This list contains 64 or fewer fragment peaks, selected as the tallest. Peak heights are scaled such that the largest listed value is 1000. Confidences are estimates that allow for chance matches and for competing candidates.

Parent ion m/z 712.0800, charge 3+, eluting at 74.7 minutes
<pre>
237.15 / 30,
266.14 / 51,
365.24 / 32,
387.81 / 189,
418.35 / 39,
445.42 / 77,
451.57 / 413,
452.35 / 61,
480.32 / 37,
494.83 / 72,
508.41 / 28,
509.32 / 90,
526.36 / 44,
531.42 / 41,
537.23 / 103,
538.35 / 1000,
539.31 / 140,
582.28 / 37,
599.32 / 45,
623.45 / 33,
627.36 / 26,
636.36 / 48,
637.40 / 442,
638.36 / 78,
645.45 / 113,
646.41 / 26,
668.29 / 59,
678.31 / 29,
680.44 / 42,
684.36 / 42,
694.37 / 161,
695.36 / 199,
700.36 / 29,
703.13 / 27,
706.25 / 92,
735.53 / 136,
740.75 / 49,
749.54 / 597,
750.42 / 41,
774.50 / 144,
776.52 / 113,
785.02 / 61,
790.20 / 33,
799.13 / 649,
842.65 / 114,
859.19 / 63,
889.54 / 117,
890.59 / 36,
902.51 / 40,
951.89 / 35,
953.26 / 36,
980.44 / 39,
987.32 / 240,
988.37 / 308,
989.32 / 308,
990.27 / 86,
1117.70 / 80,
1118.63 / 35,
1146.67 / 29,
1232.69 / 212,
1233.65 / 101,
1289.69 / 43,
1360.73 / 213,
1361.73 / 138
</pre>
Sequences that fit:
1) (tmtpro)-LINMIVEDGAHVSK(tmtpro) 0.99
Formula: C82[13C]14H162N20[15N]4O27S | Calculated monoisotopic mass: 2133.2113 Da | Backbone bonds with an ion: 13 of 13 | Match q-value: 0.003 | Residues whose order the peaks leave open: none
Peak assignments:
<pre>
237.15 / 30 none,
266.14 / 51 none,
365.24 / 32 none,
387.81 / 189 y_4^2,
418.35 / 39 b_1,
445.42 / 77 none,
451.57 / 413 y_1 or y_6^2,
452.35 / 61 none,
480.32 / 37 none,
494.83 / 72 none,
508.41 / 28 none,
509.32 / 90 y_7^2,
526.36 / 44 none,
531.42 / 41 b_2,
537.23 / 103 none,
538.35 / 1000 y_2,
539.31 / 140 y_2 13C,
582.28 / 37 none,
599.32 / 45 none,
623.45 / 33 y_9^2,
627.36 / 26 b_3-H2O,
636.36 / 48 b_9-H2O^2,
637.40 / 442 y_3,
638.36 / 78 y_3 13C,
645.45 / 113 b_3,
646.41 / 26 b_3 13C,
668.29 / 59 none,
678.31 / 29 none,
680.44 / 42 none,
684.36 / 42 none,
694.37 / 161 none,
695.36 / 199 none,
700.36 / 29 none,
703.13 / 27 none,
706.25 / 92 precursor-H2O^3,
735.53 / 136 none,
740.75 / 49 none,
749.54 / 597 b_11^2,
750.42 / 41 none,
774.50 / 144 y_4,
776.52 / 113 b_4,
785.02 / 61 none,
790.20 / 33 none,
799.13 / 649 b_12^2,
842.65 / 114 b_13^2,
859.19 / 63 y_13^2,
889.54 / 117 b_5,
890.59 / 36 b_5 13C,
902.51 / 40 y_6,
951.89 / 35 none,
953.26 / 36 none,
980.44 / 39 none,
987.32 / 240 none,
988.37 / 308 none,
989.32 / 308 none,
990.27 / 86 none,
1117.70 / 80 b_7,
1118.63 / 35 b_7 13C,
1146.67 / 29 y_8,
1232.69 / 212 b_8,
1233.65 / 101 b_8 13C,
1289.69 / 43 b_9,
1360.73 / 213 b_10,
1361.73 / 138 b_10 13C
</pre>

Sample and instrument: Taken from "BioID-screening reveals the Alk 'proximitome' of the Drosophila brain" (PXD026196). Taxon: Drosophila melanogaster. The sample: material: larval brain; extract: streptavidin pull-down of biotinylated proteins. The peptides result from digestion with trypsin. Measured on Orbitrap Fusion Lumos (CID). MS2 resolution: low (0.5 m/z tolerance).